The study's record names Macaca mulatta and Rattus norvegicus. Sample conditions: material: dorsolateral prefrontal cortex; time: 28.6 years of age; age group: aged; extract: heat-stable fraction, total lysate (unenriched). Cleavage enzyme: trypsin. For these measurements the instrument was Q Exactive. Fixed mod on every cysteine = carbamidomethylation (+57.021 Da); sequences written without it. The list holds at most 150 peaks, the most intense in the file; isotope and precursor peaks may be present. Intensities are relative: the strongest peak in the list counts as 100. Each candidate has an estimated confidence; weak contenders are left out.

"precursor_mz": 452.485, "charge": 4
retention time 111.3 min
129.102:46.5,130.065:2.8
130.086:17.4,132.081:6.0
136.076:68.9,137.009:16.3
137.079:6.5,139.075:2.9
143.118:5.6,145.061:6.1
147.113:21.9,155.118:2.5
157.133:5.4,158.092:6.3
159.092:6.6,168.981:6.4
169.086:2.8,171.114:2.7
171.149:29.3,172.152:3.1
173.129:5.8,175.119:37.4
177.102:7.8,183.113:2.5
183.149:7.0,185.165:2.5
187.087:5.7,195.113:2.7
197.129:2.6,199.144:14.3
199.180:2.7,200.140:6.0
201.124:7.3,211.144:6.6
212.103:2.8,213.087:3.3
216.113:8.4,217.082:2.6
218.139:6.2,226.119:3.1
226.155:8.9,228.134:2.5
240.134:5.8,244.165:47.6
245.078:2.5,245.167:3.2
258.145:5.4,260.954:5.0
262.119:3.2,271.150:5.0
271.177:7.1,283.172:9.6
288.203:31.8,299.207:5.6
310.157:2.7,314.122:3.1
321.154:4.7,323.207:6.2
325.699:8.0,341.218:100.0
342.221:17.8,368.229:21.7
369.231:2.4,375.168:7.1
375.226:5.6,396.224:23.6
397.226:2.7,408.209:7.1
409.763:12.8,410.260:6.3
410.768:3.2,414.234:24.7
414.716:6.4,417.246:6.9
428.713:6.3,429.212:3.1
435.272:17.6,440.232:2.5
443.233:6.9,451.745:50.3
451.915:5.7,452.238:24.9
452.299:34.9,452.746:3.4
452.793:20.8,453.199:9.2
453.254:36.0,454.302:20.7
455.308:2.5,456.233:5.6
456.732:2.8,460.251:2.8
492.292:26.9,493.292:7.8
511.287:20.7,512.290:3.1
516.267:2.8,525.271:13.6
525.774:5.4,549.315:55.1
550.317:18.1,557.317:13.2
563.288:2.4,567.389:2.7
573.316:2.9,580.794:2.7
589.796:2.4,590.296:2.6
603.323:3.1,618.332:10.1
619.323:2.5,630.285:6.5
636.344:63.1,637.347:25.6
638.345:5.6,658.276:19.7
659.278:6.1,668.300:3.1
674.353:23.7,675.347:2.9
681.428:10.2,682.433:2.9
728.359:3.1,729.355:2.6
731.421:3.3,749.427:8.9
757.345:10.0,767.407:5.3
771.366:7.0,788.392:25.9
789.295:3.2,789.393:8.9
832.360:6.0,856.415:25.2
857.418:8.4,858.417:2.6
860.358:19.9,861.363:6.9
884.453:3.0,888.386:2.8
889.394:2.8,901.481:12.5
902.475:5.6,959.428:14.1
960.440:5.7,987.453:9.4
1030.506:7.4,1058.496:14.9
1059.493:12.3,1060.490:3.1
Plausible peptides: {"VVDEREQMAISGGFIR": "99%"}
Modifications: none | Calculated monoisotopic mass: 1805.9094 Da | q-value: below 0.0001
Fragment matches: 175.12 [y1 +R] | 288.20 [y2 +I] | 435.27 [y3 +F] | 218.14 [y3 2+] | 492.29 [y4 +G] | 549.32 [y5 +G] | 636.34 [y6 +S] | 749.43 [y7 +I] | 199.14 [b2 +VV] | 728.36 [b6] | 856.42 [b7 +Q] | 428.71 [b7 2+] | 987.45 [b8 +M] | 1058.50 [b9 +A] | 158.09 [y1-NH3] | 271.18 [y2-NH3] | 618.33 [y6-H2O] | 619.32 [y6-NH3] | 731.42 [y7-H2O] | 674.35 [y12-NH3 2+] | 171.15 [a2] | 240.13 [int(ISG-H2O)] | 258.15 [int(ISG)] | 262.12 [int(GGF)] | 172.15 [a2 isotope] | 429.21 [b7 2+ isotope] | 493.29 [y4 isotope] | 550.32 [y5 isotope] | 637.35 [y6 isotope] | 638.35 [y6 2nd isotope] | 857.42 [b7 isotope] | 858.42 [b7 2nd isotope] | 1059.49 [b9 isotope] | 1060.49 [b9 2nd isotope]
Probable co-eluting peptide: KGLDPYNILPPK [z=3] - 147.11 [y1] | 244.17 [y2] | 299.21 [b3] | 341.22 [y3] | 414.23 [b4] | 454.30 [y4] | 511.29 [b5] | 567.39 [y5] | 681.43 [y6] | 788.39 [b7] | 901.48 [b8]